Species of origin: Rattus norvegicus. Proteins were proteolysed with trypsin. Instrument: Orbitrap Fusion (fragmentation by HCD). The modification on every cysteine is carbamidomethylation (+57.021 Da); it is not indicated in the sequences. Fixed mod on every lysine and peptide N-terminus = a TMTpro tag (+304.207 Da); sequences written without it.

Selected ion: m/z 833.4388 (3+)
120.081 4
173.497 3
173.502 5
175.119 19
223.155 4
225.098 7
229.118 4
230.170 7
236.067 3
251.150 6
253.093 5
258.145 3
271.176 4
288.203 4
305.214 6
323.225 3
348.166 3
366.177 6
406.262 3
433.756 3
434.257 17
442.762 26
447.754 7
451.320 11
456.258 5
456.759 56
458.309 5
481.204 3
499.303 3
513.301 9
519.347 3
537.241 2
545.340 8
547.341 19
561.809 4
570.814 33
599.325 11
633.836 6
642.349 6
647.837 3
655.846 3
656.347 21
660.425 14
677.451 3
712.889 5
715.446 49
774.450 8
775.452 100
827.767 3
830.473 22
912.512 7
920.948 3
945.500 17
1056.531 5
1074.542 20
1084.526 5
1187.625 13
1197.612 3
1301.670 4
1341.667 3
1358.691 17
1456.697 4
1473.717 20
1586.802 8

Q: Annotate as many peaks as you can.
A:
y1 +R	175.119
y2 +L	288.203
y4 +GL	458.309
y5 +S	545.340
y7 +GL	715.446
y8 +D	830.473
y9 +D	945.500
y10 +E	1074.542
y11 +L	1187.625
y12 +N	1301.670
y13 +G	1358.691
y14 +D	1473.717
y15 +L	1586.802
b1 +E	434.257
b2 +I	547.341
b3 +L	660.425
b4 +D	775.452
b5 +H	912.512
b5^2	456.759
b6^2 +L	513.301
b7^2 +D	570.814
b8^2 +G	599.325
b9^2 +N	656.347
b10^2 +L	712.889
b14^2	920.948
y2-17	271.176
y10-18	1056.531
y13-17	1341.667
y14-17	1456.697
b5-18^2	447.754
b7-18^2	561.809
b9-17^2	647.837
a1	406.262
a2	519.347
parent-17^3	827.767
int(HL-28)	223.155
int(DH-28)	225.098
int(LD)	229.118
int(HL)	251.150
int(DH)	253.093
int(GLS)	258.145
int(LDH)	366.177
int(DHLD)	481.204
tag ion	305.214

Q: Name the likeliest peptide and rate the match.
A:
  EILDHLDGNLEDDGLSGLLR (high, 99%)

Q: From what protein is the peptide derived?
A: Ubiquitin carboxyl-terminal hydrolase 34 (Usp34, A0A8I5ZVK3), residues 1814 to 1833.